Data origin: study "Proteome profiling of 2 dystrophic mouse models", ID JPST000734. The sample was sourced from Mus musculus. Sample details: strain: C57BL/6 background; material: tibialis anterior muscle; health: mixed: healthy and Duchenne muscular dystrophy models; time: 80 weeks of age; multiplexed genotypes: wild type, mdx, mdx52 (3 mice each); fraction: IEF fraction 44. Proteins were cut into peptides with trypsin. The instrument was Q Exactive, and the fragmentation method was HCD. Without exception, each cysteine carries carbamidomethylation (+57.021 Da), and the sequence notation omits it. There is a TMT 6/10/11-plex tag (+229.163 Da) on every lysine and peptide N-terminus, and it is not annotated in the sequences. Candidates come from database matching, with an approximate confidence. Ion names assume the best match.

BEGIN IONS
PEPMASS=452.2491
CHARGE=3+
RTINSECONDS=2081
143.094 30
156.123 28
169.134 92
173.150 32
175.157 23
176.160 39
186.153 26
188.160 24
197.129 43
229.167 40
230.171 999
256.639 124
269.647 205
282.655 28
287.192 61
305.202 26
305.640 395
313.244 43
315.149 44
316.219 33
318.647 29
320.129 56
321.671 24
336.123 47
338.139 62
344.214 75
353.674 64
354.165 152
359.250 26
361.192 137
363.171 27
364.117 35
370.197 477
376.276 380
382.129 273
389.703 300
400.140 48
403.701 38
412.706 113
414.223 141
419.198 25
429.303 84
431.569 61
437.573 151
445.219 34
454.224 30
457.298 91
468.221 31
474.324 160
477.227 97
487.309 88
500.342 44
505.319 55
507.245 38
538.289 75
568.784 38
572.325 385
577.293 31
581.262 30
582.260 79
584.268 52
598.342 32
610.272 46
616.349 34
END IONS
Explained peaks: 230.171 = whole tag, 370.197 = y4^2+, 376.276 = y1, 361.192 = y4-18^2+, 287.192 = b1, 616.349 = b4, 598.342 = b4-18, 359.250 = y1-17, 419.198 = y5-17^2+, 321.671 = y3^2+
Peptide: GTLDPVEK plus a calcium ion in place of two protons (+37.947 Da), site not determined [90%]
Taxon: Mus musculus